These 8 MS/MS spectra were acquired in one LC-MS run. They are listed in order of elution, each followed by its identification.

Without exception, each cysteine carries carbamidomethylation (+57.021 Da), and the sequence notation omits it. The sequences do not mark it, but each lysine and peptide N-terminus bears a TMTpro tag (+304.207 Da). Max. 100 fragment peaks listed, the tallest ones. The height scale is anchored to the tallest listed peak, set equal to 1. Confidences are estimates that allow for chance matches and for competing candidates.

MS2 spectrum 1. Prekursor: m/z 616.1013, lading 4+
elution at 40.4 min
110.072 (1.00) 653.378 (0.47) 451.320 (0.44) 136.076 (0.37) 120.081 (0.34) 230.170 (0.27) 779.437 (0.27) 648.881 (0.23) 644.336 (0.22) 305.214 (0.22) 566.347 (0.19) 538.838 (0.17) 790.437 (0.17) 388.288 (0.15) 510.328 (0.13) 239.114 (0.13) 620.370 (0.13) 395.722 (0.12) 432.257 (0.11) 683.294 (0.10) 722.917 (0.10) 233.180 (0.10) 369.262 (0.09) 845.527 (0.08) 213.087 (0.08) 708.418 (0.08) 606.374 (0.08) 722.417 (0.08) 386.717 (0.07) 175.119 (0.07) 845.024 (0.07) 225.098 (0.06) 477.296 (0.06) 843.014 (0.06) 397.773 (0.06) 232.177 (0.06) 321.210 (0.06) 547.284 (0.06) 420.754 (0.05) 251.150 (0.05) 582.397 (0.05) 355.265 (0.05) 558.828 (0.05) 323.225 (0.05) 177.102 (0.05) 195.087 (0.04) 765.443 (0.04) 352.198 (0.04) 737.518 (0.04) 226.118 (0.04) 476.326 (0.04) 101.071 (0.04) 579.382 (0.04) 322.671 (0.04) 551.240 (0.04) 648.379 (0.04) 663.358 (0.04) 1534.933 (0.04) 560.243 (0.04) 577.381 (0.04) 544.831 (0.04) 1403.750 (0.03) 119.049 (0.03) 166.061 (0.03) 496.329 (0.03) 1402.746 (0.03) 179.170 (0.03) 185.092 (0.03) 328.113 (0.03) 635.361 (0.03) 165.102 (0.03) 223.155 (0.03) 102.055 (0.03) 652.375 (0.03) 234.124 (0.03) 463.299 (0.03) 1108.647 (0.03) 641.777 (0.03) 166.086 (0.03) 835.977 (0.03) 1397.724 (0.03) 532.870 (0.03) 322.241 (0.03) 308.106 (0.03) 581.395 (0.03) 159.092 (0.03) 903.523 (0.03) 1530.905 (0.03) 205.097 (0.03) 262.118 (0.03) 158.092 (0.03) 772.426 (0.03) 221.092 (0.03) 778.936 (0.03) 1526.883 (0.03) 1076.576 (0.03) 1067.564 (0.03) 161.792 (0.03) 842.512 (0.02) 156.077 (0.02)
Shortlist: {"KGPQGYGFNLHSDK with an M+1 precursor": "confident"}
Labelled peaks:
mz,ion
110.072,immonium H
653.378,y3
451.320,y1
136.076,immonium Y
120.081,immonium F
779.437,b9^2+
648.881,b7^2+
305.214,cleaved tag
566.347,y2
538.838,b5^2+
790.437,y4
510.328,b4^2+
620.370,b6^2+
395.722,y4^2+
722.917,b8^2+ 13C
369.262,b1^2+
722.417,b8^2+
386.717,y4-H2O^2+
225.098,internal-HS
397.773,b2^2+
251.150,internal-LH
177.102,internal-GF-CO
737.518,b1
226.118,internal-PQ
101.071,immonium Q
223.155,internal-LH-CO
234.124,internal-FN-CO
835.977,b10^2+
903.523,y5
205.097,internal-GF
262.118,internal-FN
772.426,y4-H2O
221.092,internal-GY

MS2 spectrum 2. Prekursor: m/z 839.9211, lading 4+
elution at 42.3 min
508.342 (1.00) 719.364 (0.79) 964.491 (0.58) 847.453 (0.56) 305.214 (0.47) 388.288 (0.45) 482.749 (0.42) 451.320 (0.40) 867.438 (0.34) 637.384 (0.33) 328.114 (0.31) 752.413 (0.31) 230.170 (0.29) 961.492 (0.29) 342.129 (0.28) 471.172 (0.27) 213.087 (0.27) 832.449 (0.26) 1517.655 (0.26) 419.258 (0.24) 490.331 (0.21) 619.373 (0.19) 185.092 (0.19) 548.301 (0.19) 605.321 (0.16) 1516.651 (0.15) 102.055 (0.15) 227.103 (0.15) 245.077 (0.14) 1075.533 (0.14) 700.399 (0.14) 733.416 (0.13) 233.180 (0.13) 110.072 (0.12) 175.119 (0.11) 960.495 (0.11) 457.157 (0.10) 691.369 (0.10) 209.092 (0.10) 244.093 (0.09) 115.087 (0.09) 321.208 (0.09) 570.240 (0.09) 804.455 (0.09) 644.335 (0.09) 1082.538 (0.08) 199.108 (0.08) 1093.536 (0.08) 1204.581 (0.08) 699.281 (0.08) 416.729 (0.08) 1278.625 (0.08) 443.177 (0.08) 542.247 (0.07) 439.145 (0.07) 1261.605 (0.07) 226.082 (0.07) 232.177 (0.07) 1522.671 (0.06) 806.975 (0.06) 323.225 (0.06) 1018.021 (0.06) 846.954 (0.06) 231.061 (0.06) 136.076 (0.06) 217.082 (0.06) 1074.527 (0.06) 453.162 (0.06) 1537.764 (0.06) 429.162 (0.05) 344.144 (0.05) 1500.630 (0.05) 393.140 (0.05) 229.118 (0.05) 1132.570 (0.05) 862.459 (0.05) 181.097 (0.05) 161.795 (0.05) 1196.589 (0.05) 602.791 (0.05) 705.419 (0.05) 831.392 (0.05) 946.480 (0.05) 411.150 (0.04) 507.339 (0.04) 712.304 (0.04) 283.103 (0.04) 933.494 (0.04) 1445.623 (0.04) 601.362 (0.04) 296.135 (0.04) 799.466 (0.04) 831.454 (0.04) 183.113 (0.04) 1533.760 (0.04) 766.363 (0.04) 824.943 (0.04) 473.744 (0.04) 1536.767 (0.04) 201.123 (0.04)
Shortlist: {"NEGNLENEGKPEDEVEPDDEGK with an M+1 precursor": "confident"}
Labelled peaks:
mz,ion
508.342,y2
719.364,b4
964.491,y6
847.453,b10^2+
305.214,cleaved tag
482.749,y6^2+
451.320,y1
867.438,y5
637.384,y3
328.114,internal-PDD
752.413,y4
961.492,b6
342.129,internal-PED
471.172,internal-PEDE
213.087,internal-PD
832.449,b5
419.258,b1
490.331,y2-H2O
619.373,y3-H2O
185.092,internal-PD-CO
548.301,b2
605.321,b3
102.055,immonium E
227.103,internal-PE
245.077,internal-ED
1075.533,b7
733.416,internal-NEGK
960.495,b12^2+
457.157,internal-EPDD
691.369,a4
209.092,internal-PE-H2O
244.093,internal-EN
570.240,internal-PEDEV
804.455,a5
1082.538,b14^2+
199.108,internal-PE-CO
1093.536,y7
1204.581,b8
699.281,internal-PEDEVE
1261.605,b9
226.082,internal-EN-H2O
1018.021,b13^2+
231.061,internal-DD
217.082,internal-ED-CO
344.144,internal-DEV
229.118,internal-EV
1196.589,b16^2+
946.480,y6-H2O
933.494,a6
473.744,y6-H2O^2+
201.123,internal-EV-CO

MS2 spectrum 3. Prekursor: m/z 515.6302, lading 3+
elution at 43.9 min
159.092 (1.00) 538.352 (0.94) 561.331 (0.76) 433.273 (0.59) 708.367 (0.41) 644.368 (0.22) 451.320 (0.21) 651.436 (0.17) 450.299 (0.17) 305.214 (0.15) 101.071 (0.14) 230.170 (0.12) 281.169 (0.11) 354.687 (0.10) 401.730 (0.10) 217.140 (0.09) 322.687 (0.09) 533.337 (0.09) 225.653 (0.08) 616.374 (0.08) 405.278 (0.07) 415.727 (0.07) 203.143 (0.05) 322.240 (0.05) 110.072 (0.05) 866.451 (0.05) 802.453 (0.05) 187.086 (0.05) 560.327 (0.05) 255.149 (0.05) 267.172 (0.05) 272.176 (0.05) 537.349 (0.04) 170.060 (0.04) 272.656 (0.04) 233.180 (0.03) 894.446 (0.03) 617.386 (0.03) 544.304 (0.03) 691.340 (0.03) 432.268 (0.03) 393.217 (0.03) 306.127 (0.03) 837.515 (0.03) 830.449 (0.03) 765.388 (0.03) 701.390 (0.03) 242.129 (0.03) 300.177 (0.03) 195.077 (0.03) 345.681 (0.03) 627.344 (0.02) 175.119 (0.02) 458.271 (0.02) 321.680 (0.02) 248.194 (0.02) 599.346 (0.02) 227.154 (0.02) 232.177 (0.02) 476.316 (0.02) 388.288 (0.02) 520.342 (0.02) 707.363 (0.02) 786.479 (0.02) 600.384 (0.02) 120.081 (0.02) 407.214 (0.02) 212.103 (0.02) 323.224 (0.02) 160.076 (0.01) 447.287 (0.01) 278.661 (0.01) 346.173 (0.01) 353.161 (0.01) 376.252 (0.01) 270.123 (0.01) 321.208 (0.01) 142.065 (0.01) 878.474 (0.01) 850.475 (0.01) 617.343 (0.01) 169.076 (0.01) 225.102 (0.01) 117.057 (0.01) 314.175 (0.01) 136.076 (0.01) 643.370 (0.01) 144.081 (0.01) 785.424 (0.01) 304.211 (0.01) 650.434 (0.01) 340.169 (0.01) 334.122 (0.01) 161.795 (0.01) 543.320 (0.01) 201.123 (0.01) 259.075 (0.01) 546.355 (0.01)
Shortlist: {"QQM(ox)WISK": "confident"}
Labelled peaks:
mz,ion
159.092,immonium W
538.352,y2
561.331,b2
433.273,b1
708.367,b3
644.368,b3-CH4SO
451.320,y1
651.436,y3
305.214,cleaved tag
101.071,immonium Q
533.337,a2
405.278,a1
866.451,a4
894.446,b4
544.304,b2-NH3
691.340,b3-NH3
306.127,internal-M(ox)W-CO
837.515,y4
830.449,b4-CH4SO
520.342,y2-H2O
334.122,internal-M(ox)W
543.320,b2-H2O
201.123,internal-IS

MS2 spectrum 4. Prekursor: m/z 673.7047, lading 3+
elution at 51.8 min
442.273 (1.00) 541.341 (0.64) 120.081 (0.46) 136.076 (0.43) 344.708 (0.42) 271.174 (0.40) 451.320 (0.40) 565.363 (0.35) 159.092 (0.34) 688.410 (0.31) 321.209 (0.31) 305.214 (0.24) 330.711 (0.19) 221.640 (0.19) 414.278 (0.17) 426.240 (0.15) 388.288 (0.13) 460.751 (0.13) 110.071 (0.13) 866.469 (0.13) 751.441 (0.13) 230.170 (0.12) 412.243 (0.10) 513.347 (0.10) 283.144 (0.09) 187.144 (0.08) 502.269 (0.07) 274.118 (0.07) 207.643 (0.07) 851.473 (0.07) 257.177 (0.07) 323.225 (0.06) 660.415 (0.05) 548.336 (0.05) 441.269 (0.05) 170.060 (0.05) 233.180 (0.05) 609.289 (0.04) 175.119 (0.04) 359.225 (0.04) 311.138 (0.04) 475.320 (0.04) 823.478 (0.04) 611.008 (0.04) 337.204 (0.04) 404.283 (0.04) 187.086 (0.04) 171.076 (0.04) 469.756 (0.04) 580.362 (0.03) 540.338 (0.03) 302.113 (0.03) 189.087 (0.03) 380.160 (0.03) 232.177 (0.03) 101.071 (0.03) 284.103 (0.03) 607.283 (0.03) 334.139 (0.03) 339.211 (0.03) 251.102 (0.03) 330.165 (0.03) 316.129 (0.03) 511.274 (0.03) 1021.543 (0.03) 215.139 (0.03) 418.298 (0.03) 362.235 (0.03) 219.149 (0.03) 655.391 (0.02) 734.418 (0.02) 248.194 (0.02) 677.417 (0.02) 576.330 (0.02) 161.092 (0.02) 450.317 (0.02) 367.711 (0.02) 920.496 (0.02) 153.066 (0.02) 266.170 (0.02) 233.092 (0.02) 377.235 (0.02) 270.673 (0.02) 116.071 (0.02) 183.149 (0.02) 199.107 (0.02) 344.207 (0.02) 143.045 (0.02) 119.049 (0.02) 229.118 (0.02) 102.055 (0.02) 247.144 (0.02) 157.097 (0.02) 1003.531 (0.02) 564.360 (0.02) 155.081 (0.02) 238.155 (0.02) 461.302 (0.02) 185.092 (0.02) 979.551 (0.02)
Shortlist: {"HVFYSTIDWNK with an M+1 precursor": "confident"}
Labelled peaks:
mz,ion
442.273,b1
541.341,b2
120.081,immonium F
136.076,immonium Y
344.708,b3^2+
271.174,b2^2+
451.320,y1
565.363,y2
159.092,immonium W
688.410,b3
305.214,cleaved tag
221.640,b1^2+
414.278,a1
426.240,b4^2+
460.751,b5-H2O^2+
110.071,immonium H
866.469,y4
751.441,y3
513.347,a2
283.144,internal-FY-CO
187.144,internal-TI-CO
274.118,internal-DW-CO
851.473,b4
660.415,a3
548.336,y2-NH3
311.138,internal-FY
823.478,a4
171.076,internal-ST-H2O
469.756,b5^2+
302.113,internal-DW
189.087,internal-ST
251.102,internal-YS
330.165,internal-TID
511.274,b6-H2O^2+
1021.543,b6-H2O
215.139,internal-TI
219.149,internal-VF-CO
734.418,y3-NH3
161.092,internal-ST-CO
367.711,y3-NH3^2+
920.496,b5-H2O
233.092,internal-YS-H2O
229.118,internal-ID
247.144,internal-VF
979.551,y5

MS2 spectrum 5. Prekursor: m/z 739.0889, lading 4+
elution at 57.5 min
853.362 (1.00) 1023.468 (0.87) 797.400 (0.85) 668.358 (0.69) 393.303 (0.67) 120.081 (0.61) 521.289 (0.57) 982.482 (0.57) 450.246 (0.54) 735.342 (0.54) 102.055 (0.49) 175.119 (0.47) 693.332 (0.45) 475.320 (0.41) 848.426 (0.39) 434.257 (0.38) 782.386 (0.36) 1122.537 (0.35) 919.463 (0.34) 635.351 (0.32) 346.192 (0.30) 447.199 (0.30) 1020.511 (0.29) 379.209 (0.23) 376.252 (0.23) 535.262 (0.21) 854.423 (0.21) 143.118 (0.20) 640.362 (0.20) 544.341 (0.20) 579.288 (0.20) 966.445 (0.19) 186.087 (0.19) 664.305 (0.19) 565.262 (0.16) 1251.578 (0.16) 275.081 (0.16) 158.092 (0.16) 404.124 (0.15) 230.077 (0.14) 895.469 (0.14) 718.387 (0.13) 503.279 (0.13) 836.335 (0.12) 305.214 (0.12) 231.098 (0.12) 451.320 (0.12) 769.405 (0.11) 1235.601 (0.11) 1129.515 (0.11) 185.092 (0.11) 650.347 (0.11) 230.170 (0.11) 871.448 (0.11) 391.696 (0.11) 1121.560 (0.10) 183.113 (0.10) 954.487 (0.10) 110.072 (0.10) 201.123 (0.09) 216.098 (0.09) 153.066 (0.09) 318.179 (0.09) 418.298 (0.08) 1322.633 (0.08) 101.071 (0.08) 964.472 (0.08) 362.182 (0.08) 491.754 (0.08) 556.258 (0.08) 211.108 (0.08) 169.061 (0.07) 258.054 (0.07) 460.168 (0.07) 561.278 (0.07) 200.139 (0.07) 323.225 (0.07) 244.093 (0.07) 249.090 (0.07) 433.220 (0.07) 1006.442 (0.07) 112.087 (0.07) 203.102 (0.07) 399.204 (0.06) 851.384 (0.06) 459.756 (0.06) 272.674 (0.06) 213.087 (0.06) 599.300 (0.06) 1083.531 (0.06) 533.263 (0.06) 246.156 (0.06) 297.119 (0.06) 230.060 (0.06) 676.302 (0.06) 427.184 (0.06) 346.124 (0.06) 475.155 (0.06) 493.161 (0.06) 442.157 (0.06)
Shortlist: {"ESFEGQM(ox)TEDNIEVGICNEAGFR with an M+1 precursor": "confident"}
Labelled peaks:
mz,ion
853.362,y7
1023.468,y9
797.400,b4
668.358,b3
120.081,immonium F
521.289,b2
982.482,b6
450.246,y4
102.055,immonium E
175.119,y1
693.332,y6
434.257,b1
1122.537,y10
379.209,y3
854.423,b5
640.362,a3
579.288,y5
966.445,y8
186.087,internal-GQ
1251.578,y11
275.081,internal-CN
158.092,y1-NH3
404.124,internal-CNE
230.077,internal-DN
503.279,b2-H2O
836.335,y7-NH3
305.214,cleaved tag
231.098,internal-TE
769.405,a4
1129.515,b7
650.347,b3-H2O
954.487,a6
216.098,internal-NE-CO
101.071,immonium Q
964.472,b6-H2O
362.182,y3-NH3
460.168,internal-TEDN
561.278,y5-H2O
244.093,internal-NE
249.090,internal-M(ox)T
433.220,y4-NH3
1006.442,y9-NH3
112.087,immonium R-NH3
203.102,internal-TE-CO
213.087,internal-TE-H2O
676.302,y6-NH3
427.184,y7^2+
346.124,internal-TED
493.161,internal-M(ox)TED

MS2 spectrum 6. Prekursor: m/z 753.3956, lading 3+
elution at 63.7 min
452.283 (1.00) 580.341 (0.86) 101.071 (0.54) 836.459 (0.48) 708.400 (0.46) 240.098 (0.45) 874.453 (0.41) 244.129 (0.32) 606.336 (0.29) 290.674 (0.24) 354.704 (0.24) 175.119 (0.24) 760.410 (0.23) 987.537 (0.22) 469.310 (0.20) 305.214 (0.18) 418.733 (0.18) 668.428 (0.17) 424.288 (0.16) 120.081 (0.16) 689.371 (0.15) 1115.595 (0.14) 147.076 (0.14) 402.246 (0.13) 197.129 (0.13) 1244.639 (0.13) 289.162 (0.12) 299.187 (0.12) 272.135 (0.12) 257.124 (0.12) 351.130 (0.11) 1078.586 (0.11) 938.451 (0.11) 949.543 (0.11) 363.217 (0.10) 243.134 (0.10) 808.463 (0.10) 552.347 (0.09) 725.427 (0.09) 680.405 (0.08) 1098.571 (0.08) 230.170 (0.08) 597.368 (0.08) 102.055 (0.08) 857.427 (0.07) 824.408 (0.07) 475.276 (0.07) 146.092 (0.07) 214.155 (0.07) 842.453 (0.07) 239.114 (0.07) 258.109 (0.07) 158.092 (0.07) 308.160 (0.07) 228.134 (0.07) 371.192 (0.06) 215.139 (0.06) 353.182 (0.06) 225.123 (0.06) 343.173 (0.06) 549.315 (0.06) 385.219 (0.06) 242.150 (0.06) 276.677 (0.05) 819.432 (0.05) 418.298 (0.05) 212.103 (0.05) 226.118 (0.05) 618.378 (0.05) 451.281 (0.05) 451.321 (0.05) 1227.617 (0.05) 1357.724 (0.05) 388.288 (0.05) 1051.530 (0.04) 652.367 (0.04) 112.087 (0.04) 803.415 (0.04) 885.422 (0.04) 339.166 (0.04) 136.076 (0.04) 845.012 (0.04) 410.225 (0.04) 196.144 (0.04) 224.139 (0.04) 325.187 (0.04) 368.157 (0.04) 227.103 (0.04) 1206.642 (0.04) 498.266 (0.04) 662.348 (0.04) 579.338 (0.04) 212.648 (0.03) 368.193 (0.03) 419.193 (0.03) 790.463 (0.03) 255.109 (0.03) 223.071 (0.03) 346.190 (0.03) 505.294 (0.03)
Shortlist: {"FQQQLEQLNAM(ox)GFLNR with an M+1 precursor": "fairly confident"}
Labelled peaks:
mz,ion
452.283,b1
580.341,b2
101.071,immonium Q
836.459,b4
708.400,b3
874.453,y8-CH4SO
606.336,y5
175.119,y1
760.410,y7-CH4SO
987.537,y9-CH4SO
305.214,cleaved tag
424.288,a1
120.081,immonium F
689.371,y6-CH4SO
1115.595,y10-CH4SO
402.246,y3
1244.639,y11-CH4SO
289.162,y2
272.135,y2-NH3
1078.586,b6
938.451,y8
949.543,b5
808.463,a4
552.347,a2
680.405,a3
102.055,immonium E
824.408,y7
158.092,y1-NH3
371.192,internal-QLE
353.182,internal-QLE-H2O
549.315,y4
385.219,y3-NH3
819.432,b4-NH3
1357.724,y12-CH4SO
1051.530,y9
112.087,immonium R-NH3
1206.642,b7
498.266,internal-QQQL

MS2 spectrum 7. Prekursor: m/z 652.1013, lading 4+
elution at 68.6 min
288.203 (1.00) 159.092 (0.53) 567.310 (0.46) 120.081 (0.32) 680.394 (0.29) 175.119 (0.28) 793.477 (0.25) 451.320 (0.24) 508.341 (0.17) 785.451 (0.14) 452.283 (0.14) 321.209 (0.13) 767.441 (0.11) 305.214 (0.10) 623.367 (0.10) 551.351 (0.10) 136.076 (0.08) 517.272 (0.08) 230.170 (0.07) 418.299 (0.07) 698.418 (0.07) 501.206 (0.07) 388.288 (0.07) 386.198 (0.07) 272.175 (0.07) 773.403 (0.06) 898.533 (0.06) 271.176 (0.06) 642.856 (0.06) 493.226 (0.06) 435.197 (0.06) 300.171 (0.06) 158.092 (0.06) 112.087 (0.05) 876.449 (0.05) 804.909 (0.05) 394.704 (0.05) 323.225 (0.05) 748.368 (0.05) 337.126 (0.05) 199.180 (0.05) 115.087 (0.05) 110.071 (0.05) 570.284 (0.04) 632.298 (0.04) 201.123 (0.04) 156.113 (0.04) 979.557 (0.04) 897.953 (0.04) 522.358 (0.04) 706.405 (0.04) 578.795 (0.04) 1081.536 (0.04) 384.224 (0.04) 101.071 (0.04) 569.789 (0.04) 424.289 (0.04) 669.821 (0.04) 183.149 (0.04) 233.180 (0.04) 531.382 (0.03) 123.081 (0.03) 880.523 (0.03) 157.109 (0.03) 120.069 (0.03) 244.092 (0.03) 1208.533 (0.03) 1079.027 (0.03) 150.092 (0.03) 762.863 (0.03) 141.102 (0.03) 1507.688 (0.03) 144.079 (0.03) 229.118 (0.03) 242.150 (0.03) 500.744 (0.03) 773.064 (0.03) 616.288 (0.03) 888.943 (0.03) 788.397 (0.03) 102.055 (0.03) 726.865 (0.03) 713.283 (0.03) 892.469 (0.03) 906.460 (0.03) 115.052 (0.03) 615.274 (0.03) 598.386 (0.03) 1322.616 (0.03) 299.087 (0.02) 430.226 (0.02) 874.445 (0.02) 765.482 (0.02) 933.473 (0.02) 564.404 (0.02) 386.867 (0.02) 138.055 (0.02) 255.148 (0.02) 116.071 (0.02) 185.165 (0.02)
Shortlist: {"FDLLWLIQDRPDRDNDLR with an M+1 precursor": "confident"}
Labelled peaks:
mz,ion
288.203,y2
159.092,immonium W
567.310,b2
120.081,immonium F
680.394,b3
175.119,y1
793.477,b4
452.283,b1
305.214,cleaved tag
517.272,y4
501.206,internal-DRDN
386.198,y9^3+
272.175,internal-LW-CO
773.403,b16^3+ 13C
271.176,y2-NH3
300.171,internal-LW
158.092,y1-NH3
112.087,immonium R-NH3
804.909,y13-NH3^2+
394.704,y6^2+
748.368,y12-NH3^2+
570.284,y9-NH3^2+
632.298,y5
201.123,internal-DL-CO
979.557,b5
897.953,y14-NH3^2+
578.795,y9^2+
101.071,immonium Q
569.789,y9-H2O^2+
424.289,a1
157.109,y1-H2O
244.092,internal-QD
229.118,internal-DL
242.150,internal-IQ
500.744,y8^2+
773.064,b16^3+
788.397,y6
713.283,internal-PDRDND
906.460,y14^2+
615.274,y5-NH3
765.482,a4

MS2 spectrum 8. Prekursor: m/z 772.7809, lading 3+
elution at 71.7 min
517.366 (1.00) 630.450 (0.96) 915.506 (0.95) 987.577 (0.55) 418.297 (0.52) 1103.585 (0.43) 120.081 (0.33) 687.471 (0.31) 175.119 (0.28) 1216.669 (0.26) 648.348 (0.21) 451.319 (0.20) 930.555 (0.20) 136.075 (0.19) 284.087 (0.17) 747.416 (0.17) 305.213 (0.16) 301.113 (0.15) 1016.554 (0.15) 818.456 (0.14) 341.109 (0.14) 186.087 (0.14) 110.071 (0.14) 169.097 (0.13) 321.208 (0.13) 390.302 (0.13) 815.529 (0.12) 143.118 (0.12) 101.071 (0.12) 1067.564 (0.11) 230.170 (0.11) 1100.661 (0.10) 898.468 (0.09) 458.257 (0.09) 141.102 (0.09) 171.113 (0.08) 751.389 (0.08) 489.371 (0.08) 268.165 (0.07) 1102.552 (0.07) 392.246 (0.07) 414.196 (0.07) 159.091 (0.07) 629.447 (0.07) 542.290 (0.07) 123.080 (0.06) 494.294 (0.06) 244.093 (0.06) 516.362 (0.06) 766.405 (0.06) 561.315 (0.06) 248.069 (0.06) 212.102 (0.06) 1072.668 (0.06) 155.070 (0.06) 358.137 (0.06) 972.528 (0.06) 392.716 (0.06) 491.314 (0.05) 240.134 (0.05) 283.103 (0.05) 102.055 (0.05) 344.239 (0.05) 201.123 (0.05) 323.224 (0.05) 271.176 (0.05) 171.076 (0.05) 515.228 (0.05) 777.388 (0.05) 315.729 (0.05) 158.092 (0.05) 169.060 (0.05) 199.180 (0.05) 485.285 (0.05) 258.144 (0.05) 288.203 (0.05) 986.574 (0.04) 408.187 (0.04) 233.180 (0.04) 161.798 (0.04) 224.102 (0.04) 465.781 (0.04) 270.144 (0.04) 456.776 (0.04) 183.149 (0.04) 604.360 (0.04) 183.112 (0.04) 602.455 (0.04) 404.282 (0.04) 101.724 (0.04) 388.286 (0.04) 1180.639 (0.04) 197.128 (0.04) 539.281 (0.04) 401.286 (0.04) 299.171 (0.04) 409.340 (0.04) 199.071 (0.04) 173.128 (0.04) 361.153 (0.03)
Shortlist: {"LVIGQN(deam)GILSTPAVSCIIR": "confident"}
Labelled peaks:
mz,ion
517.366,b2
630.450,b3
915.506,y8
987.577,b7
418.297,b1
1103.585,y10
687.471,b4
175.119,y1
1216.669,y11
648.348,y5
930.555,b6
747.416,y6
305.213,cleaved tag
301.113,internal-GQN(deam)
1016.554,y9
818.456,y7
186.087,internal-GQ
169.097,internal-PA
390.302,a1
815.529,b5
143.118,internal-IG-CO
101.071,immonium Q
1100.661,b8
458.257,y8^2+
141.102,internal-PA-CO
171.113,internal-IG
489.371,a2
268.165,internal-PAV
414.196,internal-IGQN(deam)
244.093,internal-QN(deam)
561.315,y4
248.069,internal-SC
1072.668,a8
358.137,internal-GQN(deam)G
240.134,internal-AVS-H2O
201.123,internal-LS
271.176,y2-NH3
515.228,internal-PAVSC
158.092,y1-NH3
258.144,internal-AVS
288.203,y2
270.144,internal-TPA
183.112,internal-LS-H2O
602.455,a3
401.286,y3
299.171,internal-IGQ
173.128,internal-LS-CO
361.153,internal-SCI

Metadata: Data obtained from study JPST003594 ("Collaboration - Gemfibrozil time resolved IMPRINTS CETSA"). Taxon: Homo sapiens. Experimental condition: strain: PC3; fraction: 18. For digestion, trypsin was used. How were the spectra acquired? On Q Exactive, using HCD.